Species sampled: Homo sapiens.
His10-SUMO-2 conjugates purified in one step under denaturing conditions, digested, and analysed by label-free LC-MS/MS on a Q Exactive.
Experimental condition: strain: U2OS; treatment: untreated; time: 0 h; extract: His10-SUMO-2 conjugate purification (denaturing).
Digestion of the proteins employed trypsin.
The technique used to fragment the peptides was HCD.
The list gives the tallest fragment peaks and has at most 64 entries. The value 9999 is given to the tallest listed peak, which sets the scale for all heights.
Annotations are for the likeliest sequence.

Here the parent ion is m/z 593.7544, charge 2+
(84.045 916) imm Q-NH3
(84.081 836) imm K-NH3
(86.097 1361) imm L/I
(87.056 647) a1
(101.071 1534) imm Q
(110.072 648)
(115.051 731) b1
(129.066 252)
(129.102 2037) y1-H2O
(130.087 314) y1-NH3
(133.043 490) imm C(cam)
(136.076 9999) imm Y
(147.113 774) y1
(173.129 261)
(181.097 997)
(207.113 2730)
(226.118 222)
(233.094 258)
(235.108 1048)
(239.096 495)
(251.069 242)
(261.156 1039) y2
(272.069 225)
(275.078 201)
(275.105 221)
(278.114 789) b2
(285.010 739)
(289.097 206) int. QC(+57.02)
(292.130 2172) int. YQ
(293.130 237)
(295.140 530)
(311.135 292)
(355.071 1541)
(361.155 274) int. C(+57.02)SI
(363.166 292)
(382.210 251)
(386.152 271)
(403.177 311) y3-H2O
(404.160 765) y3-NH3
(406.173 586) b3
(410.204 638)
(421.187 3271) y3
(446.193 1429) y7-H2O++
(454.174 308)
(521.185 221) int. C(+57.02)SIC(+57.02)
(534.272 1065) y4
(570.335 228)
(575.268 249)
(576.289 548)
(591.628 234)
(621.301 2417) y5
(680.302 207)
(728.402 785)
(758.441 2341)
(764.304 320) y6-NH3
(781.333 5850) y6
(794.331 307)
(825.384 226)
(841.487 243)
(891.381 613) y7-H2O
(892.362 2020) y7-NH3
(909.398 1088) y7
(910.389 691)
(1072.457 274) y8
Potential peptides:
1. (+43.01)-AYQC(+57.02)SIC(+57.02)NK | 99%
Precursor mass error: +3.0 ppm; Matched intensity: 70%; Neutral mass: 1185.494 Da; Order not shown by the fragments: none